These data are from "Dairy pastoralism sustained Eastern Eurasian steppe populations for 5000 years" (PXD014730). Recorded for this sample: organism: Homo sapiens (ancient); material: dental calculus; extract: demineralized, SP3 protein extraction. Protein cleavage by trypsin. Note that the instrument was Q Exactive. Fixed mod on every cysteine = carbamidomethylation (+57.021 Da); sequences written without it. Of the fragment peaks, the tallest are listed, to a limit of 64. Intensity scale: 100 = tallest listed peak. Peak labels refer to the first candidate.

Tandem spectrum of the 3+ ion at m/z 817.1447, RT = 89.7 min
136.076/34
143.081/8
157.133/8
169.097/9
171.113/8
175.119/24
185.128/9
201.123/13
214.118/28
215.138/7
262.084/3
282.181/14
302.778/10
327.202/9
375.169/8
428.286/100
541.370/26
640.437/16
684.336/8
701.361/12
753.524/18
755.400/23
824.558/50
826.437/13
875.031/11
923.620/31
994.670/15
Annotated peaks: b2 (143.08), int. AL-CO (157.13), int. PA (169.10), int. AV (171.11), int. AL (185.13), b3 (214.12), int. NM[Oxidation] (262.08), int. LPA (282.18), b4 (327.20), int. LNM[Oxidation] (375.17), y4 (428.29), y5 (541.37), y6 (640.44), b7-NH3 (684.34), b7 (701.36), y7 (753.52), y8 (824.56), y18++ (875.03), y9 (923.62), y10 (994.67)
Proposed sequence: AAALNM[Oxidation]IPTKTGAAQAVALVLPALK [90%]
PTMs: oxidation on M6; Formula: C110H193N29O31S; Theoretical neutral mass: 2448.4138 Da; Mass error: -0.6 ppm; Share of listed intensity explained: 76%; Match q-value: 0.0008; Order not shown by the fragments: N5-I7, P8-Q15, P22-K25